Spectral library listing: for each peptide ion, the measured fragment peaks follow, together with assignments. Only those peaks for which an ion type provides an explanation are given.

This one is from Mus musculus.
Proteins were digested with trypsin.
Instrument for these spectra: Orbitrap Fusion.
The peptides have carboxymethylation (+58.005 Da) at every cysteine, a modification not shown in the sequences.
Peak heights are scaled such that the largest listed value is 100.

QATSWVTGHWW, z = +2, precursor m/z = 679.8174
> 159.092;94 <imm(W)>
> 167.093;6 <internal-GH-28>
> 172.108;45 <a2>
> 182.093;25 <b2-18>
> 183.077;15 <b2-17>
> 195.088;12 <internal-GH>
> 200.103;43 <b2>
> 205.097;6 <y1>
> 246.123;5 <internal-SW-28>
> 256.107;5 <internal-SW-18>
> 274.119;13 <internal-SW>
> 283.140;13 <b3-18>
> 284.125;17 <b3-17>
> 296.136;35 <internal-TGH>
> 301.151;15 <b3>
> 324.145;14 <internal-HW>
> 370.173;14 <b4-18>
> 371.157;16 <b4-17>
> 381.168;14 <internal-GHW>
> 388.184;7 <b4>
> 391.177;42 <y2>
> 395.205;20 <internal-VTGH>
> 475.728;31 <b9-18^2>
> 482.215;29 <internal-TGHW>
> 486.229;5 <y7^2>
> 528.239;32 <y3>
> 556.253;9 <b5-18>
> 557.241;13 <b5-17>
> 568.767;24 <b10-18^2>
> 577.774;7 <b10^2>
> 585.256;34 <y4>
> 655.319;15 <b6-18>
> 656.308;12 <b6-17>
> 670.813;59 <prec-18^2>
> 671.313;61 <prec-17^2>
> 686.304;100 <y5>
> 756.372;7 <b7-18>
> 767.359;21 <y6-18>
> 785.371;90 <y6>
> 813.387;19 <b8-18>
> 950.442;36 <b9-18>
> 968.454;6 <b9>
> 971.449;37 <y7>
> 1058.478;37 <y8>
> 1159.523;44 <y9>
> 1230.570;8 <y10>
Chance of being right: 0.99